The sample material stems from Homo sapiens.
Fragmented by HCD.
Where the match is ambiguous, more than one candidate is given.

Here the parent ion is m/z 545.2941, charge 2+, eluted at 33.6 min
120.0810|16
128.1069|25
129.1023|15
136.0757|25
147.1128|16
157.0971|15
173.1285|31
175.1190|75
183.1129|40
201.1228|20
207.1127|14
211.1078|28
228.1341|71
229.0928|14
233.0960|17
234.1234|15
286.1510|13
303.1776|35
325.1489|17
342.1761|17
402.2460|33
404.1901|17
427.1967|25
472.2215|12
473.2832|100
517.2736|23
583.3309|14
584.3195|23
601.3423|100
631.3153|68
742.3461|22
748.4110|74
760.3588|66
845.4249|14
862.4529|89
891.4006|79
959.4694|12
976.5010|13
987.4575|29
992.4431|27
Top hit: LNNFQAVQR
Certainty: near certain, 99%
PTMs: none; Elemental formula: C47H76N16O14; Error: +0.9 ppm; Protein: Syntaxin-12 (STX12, Q86Y82); Location: 114-122; Observed mass: 1088.574 Da; Order taken from the database: none
Marked peaks:
120.0810|16 immonium F
128.1069|25 none
129.1023|15 none
136.0757|25 none
147.1128|16 none
157.0971|15 none
173.1285|31 none
175.1190|75 y1
183.1129|40 none
201.1228|20 none
207.1127|14 none
211.1078|28 b2-NH3
228.1341|71 b2
229.0928|14 int NN
233.0960|17 none
234.1234|15 none
286.1510|13 y2-NH3
303.1776|35 y2
325.1489|17 b3-NH3
342.1761|17 b3
402.2460|33 y3
404.1901|17 none
427.1967|25 none
472.2215|12 b4-NH3
473.2832|100 y4
517.2736|23 none
583.3309|14 none
584.3195|23 y5-NH3
601.3423|100 y5
631.3153|68 none
742.3461|22 none
748.4110|74 y6
760.3588|66 none
845.4249|14 y7-NH3
862.4529|89 y7
891.4006|79 none
959.4694|12 y8-NH3
976.5010|13 y8
987.4575|29 none
992.4431|27 none